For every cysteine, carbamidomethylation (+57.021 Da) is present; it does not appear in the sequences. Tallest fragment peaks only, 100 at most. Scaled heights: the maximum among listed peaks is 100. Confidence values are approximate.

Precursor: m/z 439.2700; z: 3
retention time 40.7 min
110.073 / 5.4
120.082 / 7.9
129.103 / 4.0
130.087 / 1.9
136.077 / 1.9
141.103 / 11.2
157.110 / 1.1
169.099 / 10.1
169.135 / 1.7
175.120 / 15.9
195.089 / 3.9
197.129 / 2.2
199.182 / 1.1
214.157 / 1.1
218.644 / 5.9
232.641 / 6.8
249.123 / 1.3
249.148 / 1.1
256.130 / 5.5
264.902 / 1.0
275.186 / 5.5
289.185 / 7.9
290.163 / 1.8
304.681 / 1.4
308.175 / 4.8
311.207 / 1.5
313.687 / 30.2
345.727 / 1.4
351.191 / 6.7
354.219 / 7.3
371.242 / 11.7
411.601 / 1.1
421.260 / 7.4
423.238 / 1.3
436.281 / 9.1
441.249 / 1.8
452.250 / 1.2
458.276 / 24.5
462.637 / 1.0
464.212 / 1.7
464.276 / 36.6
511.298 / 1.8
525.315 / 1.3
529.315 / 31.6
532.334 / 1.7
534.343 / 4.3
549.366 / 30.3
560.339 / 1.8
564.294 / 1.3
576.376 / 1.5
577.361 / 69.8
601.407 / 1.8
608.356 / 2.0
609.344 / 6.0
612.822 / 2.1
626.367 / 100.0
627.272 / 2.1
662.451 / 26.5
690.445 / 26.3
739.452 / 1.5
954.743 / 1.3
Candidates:
1. RHGLLLPASPVR	90%
Molecular formula: C59H102N20O14 | Precursor mass error: -0.2 ppm | Matched intensity: 90% | Bonds covered: 8 of 11 | Protein match: PPP2R1A-PPP2R2A-interacting phosphatase regulator 1 (PABIR1, Q96E09) | Organism: Homo sapiens | Precursor neutral mass: 1314.788 Da | Order not fixed by the main ion series: R1-G3, P10-V11
What each peak is: 626.37: y6 | 577.36: b5 | 464.28: b4 | 529.32: y5 | 549.37: a5 | 313.69: y6^2+ | 662.45: a6 | 690.45: b6 | 458.28: y4 | 175.12: y1 | 371.24: y3 | 141.10: int PA-28 | 169.10: int PA | 436.28: a4 | 289.19: b5^2+ | 421.26: b8-17^2+ | 354.22: y3-17 | 232.64: b4^2+ | 351.19: b3 | 609.34: y6-17 | 256.13: int PAS | 110.07: immonium H | 308.18: int HGL | 195.09: int HG | 197.13: int PV | 608.36: y6-18 | 511.30: y5-18 | 441.25: y4-17 | 560.34: b5-17 | 169.14: int PV-28 | 739.45: y7 | 304.68: y6-18^2+ | 345.73: b6^2+ | 157.11: y1-18

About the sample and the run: Sample origin: Homo sapiens. Ions fragmented via HCD.